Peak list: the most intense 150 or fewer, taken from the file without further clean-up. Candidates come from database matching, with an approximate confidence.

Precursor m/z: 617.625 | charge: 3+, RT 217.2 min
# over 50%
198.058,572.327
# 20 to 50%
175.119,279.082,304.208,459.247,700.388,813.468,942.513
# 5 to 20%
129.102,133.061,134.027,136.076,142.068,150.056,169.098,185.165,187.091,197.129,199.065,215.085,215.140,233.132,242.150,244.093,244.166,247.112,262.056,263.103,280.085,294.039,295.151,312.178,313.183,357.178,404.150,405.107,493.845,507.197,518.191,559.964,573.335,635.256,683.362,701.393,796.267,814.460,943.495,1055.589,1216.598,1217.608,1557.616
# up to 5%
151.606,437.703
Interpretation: MM(+15.99)LDQC(+58.01)LELQLFHR
Confidence in the match: 0.60
Close rivals: M(+15.99)MLDQC(+58.01)LELQLFHR, probability 0.40
Source protein: Spectrin alpha chain, non-erythrocytic 1 (SPTAN1, F7AZ46); Position in protein: 1439-1452
Annotated peaks (top candidate): y1 = 175.12, b2-CH4SO = 215.09, internal LQ = 242.15, internal DQ = 244.09, b2 = 279.08, b2+i = 280.09, y2-NH3 = 295.15, y2 = 312.18, y2+i = 313.18, internal LDQ = 357.18, internal C(+58.01)LE = 404.15, internal DQC(+58.01) = 405.11, y3 = 459.25, b4 = 507.20, internal LDQC(+58.01) = 518.19, y4 = 572.33, y4+i = 573.34, b5 = 635.26, y5-NH3 = 683.36, y5 = 700.39, y5+i = 701.39, b6 = 796.27, y6 = 813.47, y7 = 942.51, y8 = 1055.59, y9 = 1216.60, y9+i = 1217.61

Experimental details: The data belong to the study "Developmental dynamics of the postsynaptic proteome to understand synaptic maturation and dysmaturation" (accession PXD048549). Species listed for the study: Callithrix jacchus and Mus musculus. Sample conditions: health: normal; time: adult; extract: postsynaptic density fraction. Digestion of the proteins employed trypsin. Fragmentation: HCD; instrument: Q Exactive HF-X.